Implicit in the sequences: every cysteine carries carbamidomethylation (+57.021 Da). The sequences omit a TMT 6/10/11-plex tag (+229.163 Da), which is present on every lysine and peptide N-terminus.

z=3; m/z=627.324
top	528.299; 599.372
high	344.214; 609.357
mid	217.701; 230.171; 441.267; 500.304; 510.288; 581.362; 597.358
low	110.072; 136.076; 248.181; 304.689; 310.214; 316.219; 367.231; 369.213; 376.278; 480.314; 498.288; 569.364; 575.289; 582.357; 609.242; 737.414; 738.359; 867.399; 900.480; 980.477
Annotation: y5 = 575.289 | y6 +Y = 738.359 | y7 +E = 867.399 | y8 +I = 980.477 | b1 +H = 367.231 | b2 +L = 480.314 | b3++ +Q = 304.689 | b4 +E = 737.414 | b4++ = 369.213 | b5 +Y = 900.480 | b6-H2O++ = 498.288 | immonium H = 110.072 | immonium Y = 136.076 | whole tag = 230.171
Hits:
1) HLQEYIEYGQQSR 0.90
Chemical formula: C80[13C]4H127N22[15N]O26 | Theoretical neutral mass: 1878.9427 Da | Explained intensity: 10% | Bonds covered: 8 of 12 | Protein match: CCR4-NOT transcription complex, subunit 1 (Cnot1, G3V7M0) | Peptide ends: one end was not made by the enzyme | Order not fixed by the main ion series: G9-R13

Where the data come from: The sample originates from Rattus norvegicus. Recorded for this sample: material: adenohypophysis; multiplexed conditions: negative control and GnRH (gonadorelin) treated. The protease here was trypsin. Tandem mass spectra were obtained on Q Exactive HF by means of HCD fragmentation.